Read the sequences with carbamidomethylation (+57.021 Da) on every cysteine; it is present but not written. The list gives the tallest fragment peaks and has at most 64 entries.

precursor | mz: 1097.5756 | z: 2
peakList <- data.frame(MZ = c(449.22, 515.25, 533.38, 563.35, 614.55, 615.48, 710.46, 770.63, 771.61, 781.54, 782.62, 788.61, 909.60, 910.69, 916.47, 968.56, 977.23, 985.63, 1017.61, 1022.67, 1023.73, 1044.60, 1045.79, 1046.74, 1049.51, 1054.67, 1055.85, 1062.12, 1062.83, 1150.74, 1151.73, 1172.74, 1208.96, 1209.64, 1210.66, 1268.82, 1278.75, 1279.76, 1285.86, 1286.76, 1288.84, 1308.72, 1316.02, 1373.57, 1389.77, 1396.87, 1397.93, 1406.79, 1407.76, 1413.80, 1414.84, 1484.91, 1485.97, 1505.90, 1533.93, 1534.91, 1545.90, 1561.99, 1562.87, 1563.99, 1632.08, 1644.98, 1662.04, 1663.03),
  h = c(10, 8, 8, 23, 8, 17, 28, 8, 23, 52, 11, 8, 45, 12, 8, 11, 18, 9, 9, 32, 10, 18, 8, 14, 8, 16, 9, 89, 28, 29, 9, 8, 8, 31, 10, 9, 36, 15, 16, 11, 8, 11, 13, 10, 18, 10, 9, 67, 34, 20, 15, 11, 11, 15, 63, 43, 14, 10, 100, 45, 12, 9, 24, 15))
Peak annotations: 449.22: y3 +TYR[Label:13C(6)15N(4)]; 563.35: y4 +N; 710.46: y5 +F; 781.54: y6 +A; 909.60: y7 +Q; 1022.67: y8 +L; 1150.74: y9 +Q; 1278.75: y10 +Q; 1406.79: y11 +Q; 1505.90: y12 +V; 1562.87: y13 +G; 1662.04: y14 +V; 533.38: b5; 788.61: b8 +VGV; 916.47: b9 +Q; 1044.60: b10 +Q; 1172.74: b11 +Q; 1285.86: b12 +L; 1413.80: b13 +Q; 1484.91: b14 +A; 1632.08: b15 +F; 1389.77: y11-NH3; 1545.90: y13-NH3; 1644.98: y14-NH3; 515.25: b5-H2O; 614.55: b6-H2O; 615.48: b6-NH3; 770.63: b8-H2O; 771.61: b8-NH3; 1268.82: b12-NH3; 1396.87: b13-NH3; 782.62: y6 M+1; 910.69: y7 M+1; 1023.73: y8 M+1; 1045.79: b10 M+1; 1151.73: y9 M+1; 1279.76: y10 M+1; 1286.76: b12 M+1; 1397.93: b13-NH3 M+1; 1407.76: y11 M+1; 1414.84: b13 M+1; 1485.97: b14 M+1; 1563.99: y13 M+1; 1663.03: y14 M+1
First choice: FANSLVGVQQQLQAFNTYR[Label:13C(6)15N(4)]
Assignment confidence: almost certain, 99%
Also possible: nothing close
Modified residues: a heavy SILAC label on R19; Molecular formula: C92[13C]6H150N24[15N]4O29; Monoisotopic mass: 2193.1206 Da; Precursor mass error: +7.3 ppm; Explained intensity: 68%; Backbone bonds with an ion: 12 of 18; Protein match: Spectrin beta chain, non-erythrocytic 1 (Sptbn1, Q62261); Location: 330-348; Taxon: Mus musculus; Neutral mass: 2193.137 Da

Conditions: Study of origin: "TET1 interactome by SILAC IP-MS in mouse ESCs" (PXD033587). Species: Mus musculus. Protease for the digest: trypsin. The instrument in this experiment was LTQ Orbitrap Velos; ions were fragmented by CID. Low-resolution MS/MS; allow 0.5 m/z on fragment masses.